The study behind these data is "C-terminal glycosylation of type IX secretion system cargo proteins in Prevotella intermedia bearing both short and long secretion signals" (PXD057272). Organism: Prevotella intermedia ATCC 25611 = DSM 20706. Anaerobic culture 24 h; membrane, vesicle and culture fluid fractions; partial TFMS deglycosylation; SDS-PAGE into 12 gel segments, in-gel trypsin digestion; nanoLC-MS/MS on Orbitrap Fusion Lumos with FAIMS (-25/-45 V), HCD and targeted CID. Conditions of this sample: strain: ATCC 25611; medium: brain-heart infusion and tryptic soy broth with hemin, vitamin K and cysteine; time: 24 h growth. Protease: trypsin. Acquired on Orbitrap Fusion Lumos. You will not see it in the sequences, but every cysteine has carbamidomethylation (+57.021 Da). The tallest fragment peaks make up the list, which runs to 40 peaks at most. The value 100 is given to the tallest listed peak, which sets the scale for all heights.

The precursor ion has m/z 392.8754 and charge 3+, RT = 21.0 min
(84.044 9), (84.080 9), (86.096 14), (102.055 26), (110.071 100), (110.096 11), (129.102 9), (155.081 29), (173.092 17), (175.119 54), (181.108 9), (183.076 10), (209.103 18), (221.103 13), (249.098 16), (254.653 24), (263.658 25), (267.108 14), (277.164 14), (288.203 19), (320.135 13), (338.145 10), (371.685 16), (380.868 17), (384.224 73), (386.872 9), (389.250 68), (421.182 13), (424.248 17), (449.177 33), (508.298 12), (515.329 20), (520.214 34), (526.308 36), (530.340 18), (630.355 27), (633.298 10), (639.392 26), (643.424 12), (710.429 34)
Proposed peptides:
1. EAEHALHTLR | 99%
PTMs: none
Precursor mass error: -0.3 ppm
Bond coverage: 7 of 9
Measured neutral mass: 1175.604 Da
Stretches of unproven order: E1-E3
Interpreted peaks: E-H2O immonium at 84.044; L/I immonium at 86.096; a1 at 102.055; H immonium at 110.071; a2 at 173.092; y1 at 175.119; internal HA-CO at 181.108; b2-H2O at 183.076; internal HA at 209.103; internal EH-H2O at 249.098; y4-H2O++ at 254.653; y4++ at 263.658; internal EH at 267.108; y2 at 288.203; internal AEH-H2O at 320.135; internal AEH at 338.145; precursor-H2O+++ at 386.872; y3 at 389.250; y7++ at 424.248; b4-H2O at 449.177; y4-H2O at 508.298; b5-H2O at 520.214; y4 at 526.308; b6-H2O at 633.298; y5 at 639.392; y6 at 710.429